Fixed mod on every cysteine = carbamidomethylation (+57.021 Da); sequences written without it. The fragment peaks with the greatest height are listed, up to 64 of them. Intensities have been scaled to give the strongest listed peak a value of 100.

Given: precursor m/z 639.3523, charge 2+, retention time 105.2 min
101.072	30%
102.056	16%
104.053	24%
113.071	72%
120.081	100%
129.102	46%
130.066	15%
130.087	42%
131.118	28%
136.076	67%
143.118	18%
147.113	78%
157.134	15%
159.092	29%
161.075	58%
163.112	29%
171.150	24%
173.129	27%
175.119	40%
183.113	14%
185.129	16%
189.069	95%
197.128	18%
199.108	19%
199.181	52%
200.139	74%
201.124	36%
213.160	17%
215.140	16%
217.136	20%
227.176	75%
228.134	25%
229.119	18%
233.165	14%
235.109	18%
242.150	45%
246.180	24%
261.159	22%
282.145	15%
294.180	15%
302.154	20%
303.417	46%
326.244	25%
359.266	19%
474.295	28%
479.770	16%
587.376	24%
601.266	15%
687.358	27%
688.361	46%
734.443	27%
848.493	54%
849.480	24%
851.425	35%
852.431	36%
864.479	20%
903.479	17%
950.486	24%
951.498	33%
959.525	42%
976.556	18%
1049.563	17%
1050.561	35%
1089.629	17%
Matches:
1) GMLQNFLDLVK (confidence 99%)
PTMs: none
Elemental formula: C58H96N14O16S
Monoisotopic mass: 1276.6849 Da
Share of listed intensity explained: 37%
Bond coverage: 9 of 10
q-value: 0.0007
Measured neutral mass: 1276.690 Da
Peak annotations:
147.113: y1
246.180: y2
359.266: y3
474.295: y4
587.376: y5
734.443: y6
848.493: y7
976.556: y8
1089.629: y9
189.069: b2
302.154: b3
129.102: y1-H2O
130.087: y1-NH3
959.525: y8-NH3
479.770: y8-H2O++
161.075: a2
101.072: immonium Q
104.053: immonium M
120.081: immonium F

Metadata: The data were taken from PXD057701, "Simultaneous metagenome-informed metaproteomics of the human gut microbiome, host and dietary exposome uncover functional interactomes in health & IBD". The study covers Homo sapiens and Mus musculus. Enzyme: trypsin. Ions fragmented via HCD.